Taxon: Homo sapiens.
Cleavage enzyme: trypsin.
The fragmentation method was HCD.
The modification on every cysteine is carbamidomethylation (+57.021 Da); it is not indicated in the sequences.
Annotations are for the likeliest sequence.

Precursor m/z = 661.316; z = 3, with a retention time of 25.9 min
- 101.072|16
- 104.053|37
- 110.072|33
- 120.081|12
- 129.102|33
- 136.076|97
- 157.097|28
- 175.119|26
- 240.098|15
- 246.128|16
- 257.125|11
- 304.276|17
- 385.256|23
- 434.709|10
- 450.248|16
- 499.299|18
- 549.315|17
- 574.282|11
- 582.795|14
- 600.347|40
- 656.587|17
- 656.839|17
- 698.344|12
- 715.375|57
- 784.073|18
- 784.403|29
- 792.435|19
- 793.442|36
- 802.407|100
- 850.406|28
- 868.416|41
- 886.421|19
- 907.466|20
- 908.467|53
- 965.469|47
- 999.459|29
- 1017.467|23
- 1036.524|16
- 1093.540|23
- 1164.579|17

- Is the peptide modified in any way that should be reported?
  Yes, report deamidation on N13.

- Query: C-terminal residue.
  Arginine (R)

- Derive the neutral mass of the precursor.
  1980.926 Da, i.e. (m/z − 1.00728) × 3.

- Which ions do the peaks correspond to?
  175.119 y1 +R
385.256 y3 +PL
499.299 y4 +N
600.347 y5 +T
715.375 y6 +N(+0.98)
802.407 y7 +S
965.469 y8 +Y
698.344 b7
886.421 b9 +ST
1017.467 b10 +M
868.416 b9-H2O
434.709 b9-H2O++
999.459 b10-H2O
104.053 Imm-M
110.072 Imm-H
136.076 Imm-Y

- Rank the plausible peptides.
  TSLHTASSTMYSN(+0.98)TNPLR
P(correct): 99%
Next best: n/a

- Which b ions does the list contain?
  b7, b9 and b10.

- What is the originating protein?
  Highly divergent homeobox (HDX, Q7Z353), residues 377 to 394.

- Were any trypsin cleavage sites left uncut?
  No missed cleavages.

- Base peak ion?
  m/z 802.407: y7, the last 7 residues (SNTNPLR), charge 1+.